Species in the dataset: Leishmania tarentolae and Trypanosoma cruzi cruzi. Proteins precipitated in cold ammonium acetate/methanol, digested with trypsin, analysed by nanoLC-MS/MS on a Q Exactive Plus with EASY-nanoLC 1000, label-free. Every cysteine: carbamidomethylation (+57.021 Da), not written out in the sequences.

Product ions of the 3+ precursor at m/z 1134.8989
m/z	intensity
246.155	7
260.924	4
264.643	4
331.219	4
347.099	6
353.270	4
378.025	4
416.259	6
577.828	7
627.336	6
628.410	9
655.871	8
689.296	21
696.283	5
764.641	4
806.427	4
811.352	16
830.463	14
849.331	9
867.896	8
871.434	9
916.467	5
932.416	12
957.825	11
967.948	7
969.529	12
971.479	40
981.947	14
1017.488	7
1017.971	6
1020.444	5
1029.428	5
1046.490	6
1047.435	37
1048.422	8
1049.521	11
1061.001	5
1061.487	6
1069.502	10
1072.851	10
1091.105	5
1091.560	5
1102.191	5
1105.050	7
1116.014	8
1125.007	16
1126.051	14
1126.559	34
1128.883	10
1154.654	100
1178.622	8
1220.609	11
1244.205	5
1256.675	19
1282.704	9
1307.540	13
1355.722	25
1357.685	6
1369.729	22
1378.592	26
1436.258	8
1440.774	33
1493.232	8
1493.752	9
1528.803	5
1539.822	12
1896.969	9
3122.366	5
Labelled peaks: y2 at 246.155; CAD internal at 347.099; y4 at 416.259; y11++ at 577.828; y6 at 628.410; b6 at 689.296; b14++ at 811.352; y8 at 830.463; b7 at 849.331; b15++ at 867.896; b16++ at 932.416; b17++ at 981.947; b18++ at 1017.488; b9-H2O at 1029.428; b9 at 1047.435; b9 M+1 at 1048.422; b19++ at 1061.001; b19++ M+1 at 1061.487; b20-H2O++ at 1116.014; b20++ at 1125.007; precursor-H2O+++ at 1128.883; y11 at 1154.654; y22++ at 1178.622; y23-NH3++ at 1220.609; y12 at 1282.704; b11 at 1307.540; y25++ at 1357.685; y13 at 1369.729; b12 at 1378.592; y14 at 1440.774; y15 at 1539.822; y18 at 1896.969
Match: RVSCADCPTPYAKDLEVASQPQVSDVLAVAR (secure)
Monoisotopic mass: 3401.6708 Da | Bond coverage: 17 of 30 | Precursor neutral mass: 3401.675 Da